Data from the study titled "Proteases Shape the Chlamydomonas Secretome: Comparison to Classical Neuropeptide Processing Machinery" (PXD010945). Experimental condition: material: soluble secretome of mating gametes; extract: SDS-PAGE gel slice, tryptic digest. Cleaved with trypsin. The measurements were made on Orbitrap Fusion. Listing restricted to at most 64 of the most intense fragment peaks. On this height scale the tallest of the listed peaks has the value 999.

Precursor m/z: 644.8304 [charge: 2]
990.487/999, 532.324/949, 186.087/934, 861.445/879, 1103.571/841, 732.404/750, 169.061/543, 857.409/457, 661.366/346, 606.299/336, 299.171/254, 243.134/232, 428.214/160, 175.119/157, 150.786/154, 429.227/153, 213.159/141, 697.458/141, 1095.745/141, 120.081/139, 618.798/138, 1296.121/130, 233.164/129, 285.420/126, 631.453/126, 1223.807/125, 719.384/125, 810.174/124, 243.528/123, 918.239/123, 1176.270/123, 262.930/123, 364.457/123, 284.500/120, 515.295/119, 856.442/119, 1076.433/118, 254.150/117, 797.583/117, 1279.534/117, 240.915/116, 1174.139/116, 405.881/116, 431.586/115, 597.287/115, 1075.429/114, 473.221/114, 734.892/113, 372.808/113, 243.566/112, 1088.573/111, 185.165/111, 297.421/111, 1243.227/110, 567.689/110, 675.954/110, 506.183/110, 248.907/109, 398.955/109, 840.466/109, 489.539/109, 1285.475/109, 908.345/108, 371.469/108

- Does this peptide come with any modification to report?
  None to report.

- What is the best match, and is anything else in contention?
    GQLEEAEPLFR - 99%

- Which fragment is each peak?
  [(120.081, "F immonium"), (169.061, "b2-NH3"), (175.119, "y1"), (186.087, "b2"), (243.134, "int LE"), (299.171, "b3"), (428.214, "b4"), (515.295, "y4-NH3"), (532.324, "y4"), (661.366, "y5"), (732.404, "y6"), (861.445, "y7"), (990.487, "y8"), (1103.571, "y9")]

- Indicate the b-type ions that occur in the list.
  b2, b3 and b4.

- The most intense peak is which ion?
  The identity of the m/z 990.487 peak is y8: the last 8 residues (EEAEPLFR), charge 1+.

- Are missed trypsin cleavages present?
  No, none.

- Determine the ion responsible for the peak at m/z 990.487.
  That peak, m/z 990.487, is y8: the last 8 residues (EEAEPLFR), charge 1+.